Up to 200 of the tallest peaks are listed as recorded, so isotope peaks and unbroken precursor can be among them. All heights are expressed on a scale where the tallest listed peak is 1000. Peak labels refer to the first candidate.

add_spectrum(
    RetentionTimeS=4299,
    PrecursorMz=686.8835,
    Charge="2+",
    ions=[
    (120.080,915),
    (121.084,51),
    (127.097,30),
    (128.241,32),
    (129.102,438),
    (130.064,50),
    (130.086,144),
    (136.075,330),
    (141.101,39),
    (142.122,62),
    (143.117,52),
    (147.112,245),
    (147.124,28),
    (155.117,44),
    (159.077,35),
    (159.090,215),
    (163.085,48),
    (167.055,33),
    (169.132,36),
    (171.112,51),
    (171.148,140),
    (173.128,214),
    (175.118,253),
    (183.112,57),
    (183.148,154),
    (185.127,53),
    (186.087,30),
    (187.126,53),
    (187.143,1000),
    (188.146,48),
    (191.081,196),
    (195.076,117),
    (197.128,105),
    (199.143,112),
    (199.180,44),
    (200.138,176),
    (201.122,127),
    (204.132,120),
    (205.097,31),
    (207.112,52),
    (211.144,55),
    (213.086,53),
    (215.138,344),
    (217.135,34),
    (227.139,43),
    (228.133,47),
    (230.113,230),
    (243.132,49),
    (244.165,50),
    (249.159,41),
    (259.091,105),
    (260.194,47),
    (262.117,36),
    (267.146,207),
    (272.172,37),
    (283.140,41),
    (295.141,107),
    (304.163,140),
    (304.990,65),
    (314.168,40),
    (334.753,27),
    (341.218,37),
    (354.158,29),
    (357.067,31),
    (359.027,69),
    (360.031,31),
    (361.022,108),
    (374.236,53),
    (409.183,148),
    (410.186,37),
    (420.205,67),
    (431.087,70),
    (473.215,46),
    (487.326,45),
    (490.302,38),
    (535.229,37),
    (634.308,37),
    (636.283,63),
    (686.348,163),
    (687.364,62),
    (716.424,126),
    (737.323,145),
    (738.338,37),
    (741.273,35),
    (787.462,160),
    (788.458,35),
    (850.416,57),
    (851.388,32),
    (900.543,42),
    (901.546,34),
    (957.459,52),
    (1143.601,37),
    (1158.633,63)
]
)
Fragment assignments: 147.112 is y1 +K; 260.194 is y2 +L; 374.236 is y3 +N; 487.326 is y4 +L; 716.424 is y6 +TQ; 787.462 is y7 +A; 900.543 is y8 +L; 1158.633 is y10 +EE; 215.138 is b2 +TI; 473.215 is b4 +EE; 129.102 is y1-H2O; 130.086 is y1-NH3; 197.128 is b2-H2O; 187.143 is a2; 314.168 is int(ELA); 341.218 is int(LNL); 188.146 is a2 iso1; 901.546 is y8 iso1
Top candidate: TIEELATQLNLK
Conf.: high
Modified residues: none
Elemental formula: C60H105N15O21
Monoisotopic mass: 1371.7609 Da
Precursor error: -6.2 ppm
Cleavages seen: 8 of 11
Species: Mus musculus
Stretches of unproven order: T1-I2, T7-Q8

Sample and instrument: Species: Mus musculus. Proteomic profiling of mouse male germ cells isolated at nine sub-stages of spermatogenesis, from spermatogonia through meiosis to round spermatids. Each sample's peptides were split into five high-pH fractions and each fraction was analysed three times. The sample: material: male germ cells; fraction: fraction 3. The proteins were cleaved with trypsin. How were the spectra acquired? On Q Exactive HF, using HCD.